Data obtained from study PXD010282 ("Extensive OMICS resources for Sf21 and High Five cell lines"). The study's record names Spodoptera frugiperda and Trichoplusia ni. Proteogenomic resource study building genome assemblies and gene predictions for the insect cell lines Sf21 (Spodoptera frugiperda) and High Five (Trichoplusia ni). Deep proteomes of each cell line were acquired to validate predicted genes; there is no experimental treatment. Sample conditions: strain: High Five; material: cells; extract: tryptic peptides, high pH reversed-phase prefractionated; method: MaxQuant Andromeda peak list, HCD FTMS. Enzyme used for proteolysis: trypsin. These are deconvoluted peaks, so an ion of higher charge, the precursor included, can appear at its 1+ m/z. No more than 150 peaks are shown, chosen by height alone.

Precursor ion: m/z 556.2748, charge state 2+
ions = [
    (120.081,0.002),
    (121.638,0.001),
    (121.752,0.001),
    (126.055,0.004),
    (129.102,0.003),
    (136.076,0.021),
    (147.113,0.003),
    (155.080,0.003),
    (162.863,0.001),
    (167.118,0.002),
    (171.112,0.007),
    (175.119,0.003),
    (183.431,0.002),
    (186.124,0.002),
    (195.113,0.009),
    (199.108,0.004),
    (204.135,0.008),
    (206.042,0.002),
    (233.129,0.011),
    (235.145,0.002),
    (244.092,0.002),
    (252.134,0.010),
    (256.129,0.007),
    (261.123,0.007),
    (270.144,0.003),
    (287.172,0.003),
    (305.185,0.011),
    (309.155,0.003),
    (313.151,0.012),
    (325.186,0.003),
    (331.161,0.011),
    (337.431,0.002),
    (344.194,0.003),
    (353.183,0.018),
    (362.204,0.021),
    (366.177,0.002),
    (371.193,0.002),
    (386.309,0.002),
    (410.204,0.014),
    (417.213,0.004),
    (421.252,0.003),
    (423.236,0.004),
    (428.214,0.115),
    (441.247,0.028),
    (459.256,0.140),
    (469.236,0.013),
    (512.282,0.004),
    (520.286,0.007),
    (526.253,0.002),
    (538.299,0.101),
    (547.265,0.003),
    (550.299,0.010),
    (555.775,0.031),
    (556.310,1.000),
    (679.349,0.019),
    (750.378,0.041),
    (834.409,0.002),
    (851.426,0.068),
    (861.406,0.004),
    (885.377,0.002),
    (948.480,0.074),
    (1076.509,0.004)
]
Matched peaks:
mz,ion
175.119,y1 +R
421.252,y3 +VF
550.299,y4 +E
750.378,y6 +AE
851.426,y7 +T
948.480,y8 +P
261.123,b2 +YP
417.213,y7-H2O++
233.129,a2
547.265,precursor-H2O++
252.134,PTA-H2O internal
270.144,PTA internal
120.081,imm(F)
136.076,imm(Y)
Candidate: YPTAEEVFR
Estimated confidence: 99%
Mods: none; Chemical formula: C51H74N12O16; Theoretical neutral mass: 1110.5346 Da; Error: +0.4 ppm; Matched intensity: 14%; Bonds covered: 6 of 8; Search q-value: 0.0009